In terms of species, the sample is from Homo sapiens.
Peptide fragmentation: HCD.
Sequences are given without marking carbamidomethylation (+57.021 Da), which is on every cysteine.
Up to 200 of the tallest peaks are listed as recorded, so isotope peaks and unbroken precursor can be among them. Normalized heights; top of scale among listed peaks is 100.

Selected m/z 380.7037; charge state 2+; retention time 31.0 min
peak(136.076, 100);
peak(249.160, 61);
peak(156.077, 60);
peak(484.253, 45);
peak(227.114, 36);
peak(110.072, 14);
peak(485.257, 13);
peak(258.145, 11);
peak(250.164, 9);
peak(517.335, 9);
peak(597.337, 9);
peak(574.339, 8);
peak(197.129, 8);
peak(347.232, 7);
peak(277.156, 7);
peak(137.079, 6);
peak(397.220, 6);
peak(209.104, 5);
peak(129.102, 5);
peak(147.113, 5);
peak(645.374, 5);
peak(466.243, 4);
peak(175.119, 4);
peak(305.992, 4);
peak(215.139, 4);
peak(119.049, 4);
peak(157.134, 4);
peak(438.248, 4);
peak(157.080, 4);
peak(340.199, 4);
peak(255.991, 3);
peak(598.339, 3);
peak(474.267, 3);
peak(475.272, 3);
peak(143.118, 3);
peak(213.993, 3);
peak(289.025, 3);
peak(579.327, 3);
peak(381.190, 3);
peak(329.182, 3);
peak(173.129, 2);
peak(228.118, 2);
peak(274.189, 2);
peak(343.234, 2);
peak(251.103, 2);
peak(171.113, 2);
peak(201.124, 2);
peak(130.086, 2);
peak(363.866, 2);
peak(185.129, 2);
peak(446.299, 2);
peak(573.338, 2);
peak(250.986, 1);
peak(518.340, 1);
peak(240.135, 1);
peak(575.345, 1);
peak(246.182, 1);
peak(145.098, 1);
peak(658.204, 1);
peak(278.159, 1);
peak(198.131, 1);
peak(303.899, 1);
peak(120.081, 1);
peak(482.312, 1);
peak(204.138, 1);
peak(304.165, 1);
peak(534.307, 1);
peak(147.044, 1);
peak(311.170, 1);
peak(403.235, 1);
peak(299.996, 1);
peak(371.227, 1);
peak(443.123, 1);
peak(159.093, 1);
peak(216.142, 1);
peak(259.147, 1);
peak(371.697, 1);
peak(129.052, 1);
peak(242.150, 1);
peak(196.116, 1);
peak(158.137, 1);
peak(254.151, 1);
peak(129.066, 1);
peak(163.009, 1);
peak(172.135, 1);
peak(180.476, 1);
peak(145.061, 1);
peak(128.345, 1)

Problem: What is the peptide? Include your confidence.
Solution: YLSGIAH
P(correct): 0.99

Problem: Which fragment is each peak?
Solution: 136.076 = imm(Y) | 249.160 = a2+ | 156.077 = y1+ | 484.253 = y5+ | 227.114 = y2+ | 110.072 = imm(H) | 485.257 = y5+ isotope | 258.145 = LSG internal | 250.164 = a2+ isotope | 597.337 = y6+ | 277.156 = b2+ | 137.079 = imm(Y) isotope | 397.220 = y4+ | 209.104 = y2-H2O+ | 466.243 = y5-H2O+ | 157.134 = IA-CO internal | 157.080 = y1+ isotope | 340.199 = y3+ | 598.339 = y6+ isotope | 143.118 = GI-CO internal | 579.327 = y6-H2O+ | 329.182 = SGIA internal | 173.129 = LS-CO internal | 228.118 = y2+ isotope | 171.113 = GI internal | 201.124 = LS internal | 185.129 = IA internal | 240.135 = LSG-H2O internal | 278.159 = b2+ isotope | 371.227 = LSGI internal | 259.147 = LSG internal isotope | 371.697 = precursor-H2O++ | 242.150 = GIA internal | 158.137 = IA-CO internal isotope | 145.061 = SG internal

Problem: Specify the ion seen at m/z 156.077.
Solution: m/z 156.077 is due to y1+, that is, the last residue (H), charge 1+.